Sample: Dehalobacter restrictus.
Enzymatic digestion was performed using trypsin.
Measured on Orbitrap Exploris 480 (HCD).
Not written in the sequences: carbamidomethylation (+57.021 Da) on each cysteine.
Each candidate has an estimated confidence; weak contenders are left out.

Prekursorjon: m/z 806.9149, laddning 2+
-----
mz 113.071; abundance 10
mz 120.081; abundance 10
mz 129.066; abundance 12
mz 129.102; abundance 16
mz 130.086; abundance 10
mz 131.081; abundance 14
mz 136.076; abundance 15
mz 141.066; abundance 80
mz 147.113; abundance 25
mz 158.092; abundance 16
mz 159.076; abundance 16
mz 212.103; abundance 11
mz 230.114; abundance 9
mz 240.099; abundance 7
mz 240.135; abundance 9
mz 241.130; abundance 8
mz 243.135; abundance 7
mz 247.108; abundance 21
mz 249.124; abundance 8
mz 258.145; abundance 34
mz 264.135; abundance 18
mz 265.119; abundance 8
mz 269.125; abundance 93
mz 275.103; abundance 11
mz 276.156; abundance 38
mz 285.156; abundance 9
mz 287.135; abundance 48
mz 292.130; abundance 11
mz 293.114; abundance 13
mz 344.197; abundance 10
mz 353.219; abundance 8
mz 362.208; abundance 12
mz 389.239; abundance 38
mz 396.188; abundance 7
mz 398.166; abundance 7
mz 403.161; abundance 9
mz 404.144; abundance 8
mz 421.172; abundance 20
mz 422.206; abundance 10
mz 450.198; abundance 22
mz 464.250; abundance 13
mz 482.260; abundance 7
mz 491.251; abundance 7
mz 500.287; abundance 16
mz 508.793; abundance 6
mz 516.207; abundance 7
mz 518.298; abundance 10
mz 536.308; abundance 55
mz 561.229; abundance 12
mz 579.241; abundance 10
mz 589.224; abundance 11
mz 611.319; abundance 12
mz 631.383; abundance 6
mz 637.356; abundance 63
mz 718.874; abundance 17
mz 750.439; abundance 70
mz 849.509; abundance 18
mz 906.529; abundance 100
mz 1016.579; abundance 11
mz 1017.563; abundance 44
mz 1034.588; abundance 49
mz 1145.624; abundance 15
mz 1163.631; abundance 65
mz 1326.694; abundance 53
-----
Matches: {"GTQYEQGVLTFIEK": "confident"}
Mods: none | Calculated mass: 1611.8144 Da | Cleavages seen: 12 of 13 | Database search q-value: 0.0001 | Protein match: Leucine--tRNA ligase (leuS, A0A857DHK9) | Position in protein: 274-287 | Order taken from the database: G1-T2
Assigned peaks:
- 906.529: y(8)
- 269.125: b(3)-18
- 141.066: b(2)-18
- 750.439: y(6)
- 1163.631: y(10)
- 637.356: y(5)
- 536.308: y(4)
- 1326.694: y(11)
- 1034.588: y(9)
- 287.135: b(3)
- 1017.563: y(9)-17
- 276.156: y(2)
- 389.239: y(3)
- 258.145: y(2)-18
- 147.113: y(1)
- 450.198: b(4)
- 421.172: internal QYE
- 264.135: internal QY-28
- 849.509: y(7)
- 718.874: y(12)-18^2
- 159.076: b(2)
- 129.102: y(1)-18
- 136.076: immonium Y
- 1145.624: y(10)-18
- 131.081: a(2)
- 293.114: internal YE
- 362.208: internal LTF
- 561.229: b(5)-18
- 275.103: internal YE-18
- 1016.579: y(9)-18
- 212.103: internal TQ-18
- 292.130: internal QY
- 579.241: b(5)
- 130.086: y(1)-17
- 344.197: internal LTF-18
- 120.081: immonium F
- 518.298: y(4)-18
- 422.206: a(4)
- 285.156: internal QGV
- 230.114: internal TQ
- 403.161: internal QYE-18
- 249.124: internal TF
- 265.119: internal YE-28
- 491.251: internal TFIE
- 243.135: internal IE
- 508.793: y(9)-18^2